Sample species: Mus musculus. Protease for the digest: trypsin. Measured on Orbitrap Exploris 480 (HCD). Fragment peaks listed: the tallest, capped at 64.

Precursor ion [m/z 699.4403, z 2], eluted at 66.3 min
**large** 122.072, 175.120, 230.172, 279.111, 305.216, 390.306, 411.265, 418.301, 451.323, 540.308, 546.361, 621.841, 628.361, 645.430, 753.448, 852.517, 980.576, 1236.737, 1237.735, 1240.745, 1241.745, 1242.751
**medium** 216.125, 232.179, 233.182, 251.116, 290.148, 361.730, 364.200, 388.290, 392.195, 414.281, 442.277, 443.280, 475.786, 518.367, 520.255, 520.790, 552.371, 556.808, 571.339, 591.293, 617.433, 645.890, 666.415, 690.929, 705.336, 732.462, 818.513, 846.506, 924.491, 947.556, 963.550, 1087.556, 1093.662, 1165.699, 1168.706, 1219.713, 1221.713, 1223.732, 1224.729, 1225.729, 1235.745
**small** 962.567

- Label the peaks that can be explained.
  451.323 -> y1 | 552.371 -> y2 | 666.415 -> y3 | 753.448 -> y4 | 852.517 -> y5 | 980.576 -> y6 | 418.301 -> b1 | 546.361 -> b2 | 645.430 -> b3 | 732.462 -> b4 | 846.506 -> b5 | 947.556 -> b6 | 962.567 -> y6-H2O | 963.550 -> y6-NH3 | 390.306 -> a1 | 518.367 -> a2 | 617.433 -> a3 | 818.513 -> a5 | 690.929 -> parent-NH3²⁺ | 305.216 -> tag ion

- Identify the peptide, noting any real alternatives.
  #1 (tmtpro)-IQVSNTK(tmtpro), 0.99

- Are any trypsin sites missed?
  Zero missed sites.